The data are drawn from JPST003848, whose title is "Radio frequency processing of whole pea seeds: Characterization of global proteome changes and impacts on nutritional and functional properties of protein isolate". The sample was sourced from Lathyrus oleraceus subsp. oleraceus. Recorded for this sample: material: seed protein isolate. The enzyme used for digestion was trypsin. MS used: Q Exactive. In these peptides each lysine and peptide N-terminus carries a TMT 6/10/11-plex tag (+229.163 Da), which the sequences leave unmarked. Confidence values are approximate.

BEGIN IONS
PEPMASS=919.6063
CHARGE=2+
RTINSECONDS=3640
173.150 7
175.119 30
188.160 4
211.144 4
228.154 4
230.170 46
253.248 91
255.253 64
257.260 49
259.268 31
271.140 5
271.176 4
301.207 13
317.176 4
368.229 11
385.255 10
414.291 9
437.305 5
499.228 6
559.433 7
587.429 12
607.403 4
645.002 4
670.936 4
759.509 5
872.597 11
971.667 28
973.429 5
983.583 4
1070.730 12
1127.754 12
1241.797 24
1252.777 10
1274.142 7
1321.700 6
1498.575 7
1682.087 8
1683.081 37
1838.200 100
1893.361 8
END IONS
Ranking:
* KATLVVGNVLPLR (prob. 0.99)
Mods: only the fixed ones
Elemental formula: C79[13C]8H154N20[15N]2O20
Precursor error: +3.4 ppm
Matched intensity: 45%
From protein: 60S ribosomal protein L8-3 (KIW84_033644, A0A9D4XWB9)
Position in protein: 93-105
Measured neutral mass: 1837.198 Da
Ions assigned:
175.119 y1
230.170 tag ion
271.140 internal VGN
271.176 y2-17
368.229 y3-17
385.255 y3
559.433 a1
587.429 b1
670.936 b9^2+
759.509 b3
872.597 b4
971.667 b5
1070.730 b6
1127.754 b7
1241.797 b8
1838.200 parent